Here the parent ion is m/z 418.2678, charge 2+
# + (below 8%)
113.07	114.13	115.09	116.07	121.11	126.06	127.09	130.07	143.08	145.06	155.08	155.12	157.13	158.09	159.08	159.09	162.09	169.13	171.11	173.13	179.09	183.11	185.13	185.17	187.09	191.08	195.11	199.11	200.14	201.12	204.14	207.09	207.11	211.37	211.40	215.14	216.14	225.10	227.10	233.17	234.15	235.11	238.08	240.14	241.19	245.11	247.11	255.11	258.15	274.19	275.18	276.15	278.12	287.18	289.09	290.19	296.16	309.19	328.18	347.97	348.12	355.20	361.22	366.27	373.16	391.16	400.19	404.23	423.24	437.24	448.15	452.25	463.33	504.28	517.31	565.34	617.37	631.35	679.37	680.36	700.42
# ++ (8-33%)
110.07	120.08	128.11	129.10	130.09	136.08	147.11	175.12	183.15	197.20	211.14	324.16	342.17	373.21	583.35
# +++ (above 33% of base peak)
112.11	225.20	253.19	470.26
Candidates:
#1 (+26)-IILPPEK (very likely, 85%)
PTMs: an acetaldehyde adduct on the N-terminus; Theoretical neutral mass: 834.5215 Da; Precursor error: -0.5 ppm; Bond coverage: 5 of 6; Neutral mass: 834.521 Da; Order not shown by the fragments: I1-I2
Ion assignments: 112.11 a1; 129.10 y1-H2O; 130.09 y1-NH3; 147.11 y1; 183.15 internal LP-CO; 195.11 internal PP; 199.11 internal PE-CO; 211.14 internal LP; 225.20 a2; 227.10 internal PE; 253.19 b2; 258.15 y2-H2O; 276.15 y2; 324.16 internal PPE; 355.20 y3-H2O; 366.27 b3; 373.21 y3; 437.24 internal LPPE; 452.25 y4-H2O; 463.33 b4; 470.26 y4; 565.34 y5-H2O; 583.35 y5

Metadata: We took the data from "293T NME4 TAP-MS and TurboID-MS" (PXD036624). Biological source: Homo sapiens. The sample: strain: HEK293T; material: cells; treatment: bait: NME4. Protein cleavage by trypsin. Note that the data were acquired on Q Exactive HF with HCD fragmentation.